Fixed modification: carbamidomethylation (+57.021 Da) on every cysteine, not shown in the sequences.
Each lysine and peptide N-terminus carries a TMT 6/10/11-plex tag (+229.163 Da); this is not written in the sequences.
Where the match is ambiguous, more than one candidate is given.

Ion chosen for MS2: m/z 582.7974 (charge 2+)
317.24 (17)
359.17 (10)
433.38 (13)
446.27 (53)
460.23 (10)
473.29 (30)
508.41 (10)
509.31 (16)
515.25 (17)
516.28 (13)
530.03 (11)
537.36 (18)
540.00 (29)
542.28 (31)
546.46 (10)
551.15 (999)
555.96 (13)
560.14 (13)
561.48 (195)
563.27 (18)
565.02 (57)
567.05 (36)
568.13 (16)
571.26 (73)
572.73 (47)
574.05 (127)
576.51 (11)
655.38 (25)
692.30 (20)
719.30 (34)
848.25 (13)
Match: LNM[Oxidation]DEAAR
Assignment confidence: leaning, 70%
Peak annotations:
446.27 y4
561.48 y5
719.30 b4
574.05 prec-H2O++

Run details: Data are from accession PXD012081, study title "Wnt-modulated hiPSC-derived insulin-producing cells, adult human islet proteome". Material from Homo sapiens was analysed. Experimental condition: run type: fraction series; material: hiPSC-derived pancreatic endocrine cells and adult pancreatic islets (mixed in TMT pool); extract: basic pH reversed-phase peptide fraction. Protein cleavage by trypsin. Run on Orbitrap Fusion, fragmented with CID. Expect fragment mass errors of up to 0.5 m/z.